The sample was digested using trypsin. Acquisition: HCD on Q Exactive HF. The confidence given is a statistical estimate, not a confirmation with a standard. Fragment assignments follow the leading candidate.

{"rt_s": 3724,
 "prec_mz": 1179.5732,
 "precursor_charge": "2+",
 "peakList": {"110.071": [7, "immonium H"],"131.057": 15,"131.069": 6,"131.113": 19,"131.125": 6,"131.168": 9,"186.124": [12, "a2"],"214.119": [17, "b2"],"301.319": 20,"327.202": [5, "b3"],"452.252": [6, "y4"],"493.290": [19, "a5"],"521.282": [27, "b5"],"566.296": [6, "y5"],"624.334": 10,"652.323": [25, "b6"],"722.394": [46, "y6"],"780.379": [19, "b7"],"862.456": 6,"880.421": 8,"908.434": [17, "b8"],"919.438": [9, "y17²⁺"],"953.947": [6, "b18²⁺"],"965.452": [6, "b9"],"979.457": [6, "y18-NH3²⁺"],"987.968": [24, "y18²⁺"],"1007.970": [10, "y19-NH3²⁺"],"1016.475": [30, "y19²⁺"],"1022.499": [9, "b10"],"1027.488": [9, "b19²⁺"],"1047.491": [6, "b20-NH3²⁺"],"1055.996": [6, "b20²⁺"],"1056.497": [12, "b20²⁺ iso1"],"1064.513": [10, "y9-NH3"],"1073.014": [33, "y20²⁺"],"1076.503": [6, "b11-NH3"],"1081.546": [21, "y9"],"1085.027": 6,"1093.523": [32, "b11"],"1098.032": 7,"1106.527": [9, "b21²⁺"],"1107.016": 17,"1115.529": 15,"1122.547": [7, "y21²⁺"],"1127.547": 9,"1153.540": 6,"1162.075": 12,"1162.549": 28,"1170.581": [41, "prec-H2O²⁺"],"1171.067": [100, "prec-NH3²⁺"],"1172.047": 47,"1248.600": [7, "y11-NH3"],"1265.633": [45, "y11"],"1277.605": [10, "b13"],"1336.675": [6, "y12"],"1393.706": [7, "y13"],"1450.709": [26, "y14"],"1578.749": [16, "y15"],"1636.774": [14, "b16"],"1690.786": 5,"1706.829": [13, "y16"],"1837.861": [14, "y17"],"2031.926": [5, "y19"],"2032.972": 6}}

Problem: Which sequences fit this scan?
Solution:
1) NVLGHMQQGGAPSPFDRNFGTK, 0.99

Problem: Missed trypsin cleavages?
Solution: 1; cleavage was missed after R17.

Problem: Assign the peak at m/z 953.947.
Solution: Ion b18²⁺ is the peak at m/z 953.947: the first 18 residues (NVLGHMQQGGAPSPFDRN), charge 2+.

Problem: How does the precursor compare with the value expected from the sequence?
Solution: The theoretical value, m/z 1179.5740, yields a relative error of -0.7 ppm.